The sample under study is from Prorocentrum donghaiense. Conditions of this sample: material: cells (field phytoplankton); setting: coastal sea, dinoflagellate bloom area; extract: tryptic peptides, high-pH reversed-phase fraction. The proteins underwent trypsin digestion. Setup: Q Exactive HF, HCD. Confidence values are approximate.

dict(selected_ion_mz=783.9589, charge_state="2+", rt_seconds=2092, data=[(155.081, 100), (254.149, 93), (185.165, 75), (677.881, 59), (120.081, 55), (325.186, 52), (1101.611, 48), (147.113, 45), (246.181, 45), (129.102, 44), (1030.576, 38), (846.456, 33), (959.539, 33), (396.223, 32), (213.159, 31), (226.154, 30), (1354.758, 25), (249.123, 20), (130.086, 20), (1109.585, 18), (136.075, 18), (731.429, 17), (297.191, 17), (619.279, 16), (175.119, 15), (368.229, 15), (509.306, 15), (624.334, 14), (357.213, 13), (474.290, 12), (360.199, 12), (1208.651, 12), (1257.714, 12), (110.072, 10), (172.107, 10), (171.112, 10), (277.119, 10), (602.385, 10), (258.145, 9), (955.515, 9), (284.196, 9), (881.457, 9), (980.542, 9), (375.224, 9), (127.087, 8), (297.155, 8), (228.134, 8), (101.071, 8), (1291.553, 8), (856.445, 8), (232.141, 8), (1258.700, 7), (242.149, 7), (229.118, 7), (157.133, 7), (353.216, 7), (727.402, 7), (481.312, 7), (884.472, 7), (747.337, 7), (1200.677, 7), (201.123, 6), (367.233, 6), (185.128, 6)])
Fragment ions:
| m/z | ion |
|---|---|
| 147.113 | y1 +K |
| 246.181 | y2 +V |
| 375.224 | y3 +E |
| 474.290 | y4 +V |
| 602.385 | y5 +K |
| 731.429 | y6 +E |
| 846.456 | y7 +D |
| 959.539 | y8 +L |
| 1030.576 | y9 +A |
| 1101.611 | y10 +A |
| 1200.677 | y11 +V |
| 1354.758 | y13 +PG |
| 677.881 | y13++ |
| 213.159 | b2 +VL |
| 367.233 | b4 +PG |
| 129.102 | y1-H2O |
| 130.086 | y1-NH3 |
| 357.213 | y3-H2O |
| 185.165 | a2 |
| 127.087 | internal PG-CO |
| 155.081 | internal PG |
| 157.133 | internal AL-CO |
| 171.112 | internal VA |
| 185.128 | internal AL |
| 201.123 | internal LD-CO |
| 228.134 | internal GVA |
| 229.118 | internal LD |
| 242.149 | internal VAA |
| 254.149 | internal PGV |
| 258.145 | internal EK |
| 325.186 | internal PGVA |
| 396.223 | internal PGVAA |
| 509.306 | internal PGVAAL |
Putative peptide: VLPGVAALDEKVEVK - secure
Calculated mass: 1565.9029 Da; Precursor mass error: +0.2 ppm; Matched intensity: 70%; Protein match: Phosphoglycerate kinase (PCOR1329_LOCUS10514, A0ABN9QEV2); Protein positions: 1957-1971; Precursor neutral mass: 1565.903 Da; Order taken from the database: V1-L2, P3-G4